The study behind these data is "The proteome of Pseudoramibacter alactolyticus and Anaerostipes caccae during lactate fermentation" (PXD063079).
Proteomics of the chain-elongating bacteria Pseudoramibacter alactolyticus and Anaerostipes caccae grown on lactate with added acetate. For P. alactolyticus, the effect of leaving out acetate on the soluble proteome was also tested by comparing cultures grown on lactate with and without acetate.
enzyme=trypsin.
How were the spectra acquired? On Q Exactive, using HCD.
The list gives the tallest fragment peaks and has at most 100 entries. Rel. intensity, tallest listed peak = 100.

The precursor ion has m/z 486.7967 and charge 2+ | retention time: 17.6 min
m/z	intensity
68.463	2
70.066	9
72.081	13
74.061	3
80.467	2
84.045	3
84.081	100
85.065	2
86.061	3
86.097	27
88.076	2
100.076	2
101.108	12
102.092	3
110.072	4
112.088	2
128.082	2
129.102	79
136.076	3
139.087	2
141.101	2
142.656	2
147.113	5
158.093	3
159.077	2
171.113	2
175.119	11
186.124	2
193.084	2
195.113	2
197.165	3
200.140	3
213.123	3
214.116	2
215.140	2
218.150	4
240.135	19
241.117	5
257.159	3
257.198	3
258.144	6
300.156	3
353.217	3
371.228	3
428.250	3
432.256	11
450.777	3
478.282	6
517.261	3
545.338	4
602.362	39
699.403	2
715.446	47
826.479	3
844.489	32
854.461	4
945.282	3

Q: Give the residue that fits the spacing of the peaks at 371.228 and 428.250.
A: For a gap of 57.022, the match is glycine (G), with residue mass 57.021.

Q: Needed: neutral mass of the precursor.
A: 971.579 Da, the result of (m/z minus 1.00728) times 2.

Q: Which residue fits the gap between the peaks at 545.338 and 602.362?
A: The difference is 57.024, which corresponds to glycine (G), residue mass 57.021.

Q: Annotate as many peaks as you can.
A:
175.119,y1 +R
432.256,y4 +SAV
545.338,y5 +I
602.362,y6 +G
715.446,y7 +I
844.489,y8 +E
258.144,b2 +KE
371.228,b3 +I
428.250,b4 +G
699.403,b7 +ISA
158.093,y1-17
257.159,y2-17
826.479,y8-18
240.135,b2-18
241.117,b2-17
353.217,b3-18
101.108,a1
478.282,prec-17(2+)
159.077,SA internal
171.113,IG internal
300.156,EIG internal
72.081,immonium V
84.045,immonium E-18
84.081,immonium K-17
86.097,immonium L/I
112.088,immonium R-17

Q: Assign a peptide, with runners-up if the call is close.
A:
1. KEIGISAVR (99%)

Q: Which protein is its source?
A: 4-hydroxy-tetrahydrodipicolinate reductase (dapB, B0M934, Anaerostipes caccae), residues 186 to 194.

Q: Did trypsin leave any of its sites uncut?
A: The peptide has 1, after K1.

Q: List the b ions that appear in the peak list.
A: b2, b3, b4 and b7.